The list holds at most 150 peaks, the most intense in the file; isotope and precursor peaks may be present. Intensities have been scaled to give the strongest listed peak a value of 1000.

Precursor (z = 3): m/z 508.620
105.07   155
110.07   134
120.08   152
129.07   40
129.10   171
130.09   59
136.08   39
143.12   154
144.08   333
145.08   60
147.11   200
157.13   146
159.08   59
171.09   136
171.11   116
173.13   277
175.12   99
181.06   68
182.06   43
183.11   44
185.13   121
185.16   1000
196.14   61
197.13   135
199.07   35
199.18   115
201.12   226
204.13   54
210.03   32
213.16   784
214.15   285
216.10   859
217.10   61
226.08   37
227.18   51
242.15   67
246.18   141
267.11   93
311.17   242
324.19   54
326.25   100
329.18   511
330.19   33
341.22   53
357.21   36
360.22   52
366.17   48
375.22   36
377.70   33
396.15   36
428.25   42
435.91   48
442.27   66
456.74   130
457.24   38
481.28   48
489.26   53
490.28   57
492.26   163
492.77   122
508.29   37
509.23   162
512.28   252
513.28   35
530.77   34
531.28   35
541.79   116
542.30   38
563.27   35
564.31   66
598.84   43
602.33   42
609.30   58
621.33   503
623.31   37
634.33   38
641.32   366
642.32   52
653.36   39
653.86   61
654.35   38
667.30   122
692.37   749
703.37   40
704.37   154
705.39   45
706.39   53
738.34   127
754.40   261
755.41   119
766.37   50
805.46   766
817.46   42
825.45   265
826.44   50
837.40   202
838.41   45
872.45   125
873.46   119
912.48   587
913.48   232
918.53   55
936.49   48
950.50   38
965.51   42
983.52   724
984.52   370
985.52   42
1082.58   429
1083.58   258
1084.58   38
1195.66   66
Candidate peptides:
  ISQIVASAIEHEVK (confidence 99%)
Elemental formula: C67H114N18O22; Intensity explained: 42%; Cleavages seen: 12 of 13; Protein: Ribosome-binding factor A (rbfA, A0A9R0P270); Residues whose order the peaks leave open: I1-S2
Annotated peaks:
147.11 → y1
246.18 → y2
375.22 → y3
512.28 → y4
641.32 → y5
754.40 → y6
377.70 → y6^2
825.45 → y7
912.48 → y8
456.74 → y8^2
983.52 → y9
492.26 → y9^2
1082.58 → y10
541.79 → y10^2
1195.66 → y11
201.12 → b2
329.18 → b3
442.27 → b4
129.10 → y1-H2O
130.09 → y1-NH3
357.21 → y3-H2O
623.31 → y5-H2O
965.51 → y9-H2O
653.36 → y12-H2O^2
653.86 → y12-NH3^2
183.11 → b2-H2O
311.17 → b3-H2O
173.13 → a2
341.22 → QIV internal
366.17 → HEV internal
428.25 → SQIV internal
110.07 → imm. H
330.19 → b3 M+1
457.24 → y8^2 M+1
513.28 → y4 M+1
642.32 → y5 M+1
755.41 → y6 M+1
913.48 → y8 M+1
984.52 → y9 M+1
985.52 → y9 M+2
1083.58 → y10 M+1
1084.58 → y10 M+2

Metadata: The sample derives from Amycolatopsis mediterranei S699. The sample: material: cells. The proteins were cleaved with trypsin. Spectra from Q Exactive.